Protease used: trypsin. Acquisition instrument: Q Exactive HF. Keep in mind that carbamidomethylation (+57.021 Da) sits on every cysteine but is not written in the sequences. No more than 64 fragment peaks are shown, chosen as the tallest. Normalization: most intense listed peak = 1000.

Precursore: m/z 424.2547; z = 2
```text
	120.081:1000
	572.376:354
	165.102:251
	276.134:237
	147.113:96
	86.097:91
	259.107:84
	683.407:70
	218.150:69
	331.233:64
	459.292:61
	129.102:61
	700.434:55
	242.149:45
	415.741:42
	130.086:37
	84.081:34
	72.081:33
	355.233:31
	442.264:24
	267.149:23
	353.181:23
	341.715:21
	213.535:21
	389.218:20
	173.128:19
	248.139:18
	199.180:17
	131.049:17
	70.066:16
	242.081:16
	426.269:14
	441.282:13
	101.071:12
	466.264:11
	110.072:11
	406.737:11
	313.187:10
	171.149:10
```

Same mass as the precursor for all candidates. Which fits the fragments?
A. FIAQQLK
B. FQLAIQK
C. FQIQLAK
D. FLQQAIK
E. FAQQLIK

Candidate C, FQIQLAK. b and y ion matches: 2 for A, 6 for B, 8 for C, 5 for D and 2 for E.

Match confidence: secure, 99%
Annotation: 147.113 [y1], 218.150 [y2], 331.233 [y3], 459.292 [y4], 572.376 [y5], 700.434 [y6], 276.134 [b2], 389.218 [b3], 129.102 [y1-H2O], 130.086 [y1-NH3], 441.282 [y4-H2O], 442.264 [y4-NH3], 683.407 [y6-NH3], 259.107 [b2-NH3], 248.139 [a2], 415.741 [precursor-NH3++], 242.149 [internal QI], 313.187 [internal QLA], 355.233 [internal IQL], 426.269 [internal IQLA], 84.081 [K-NH3 immonium], 86.097 [L/I immonium], 101.071 [Q immonium], 120.081 [F immonium]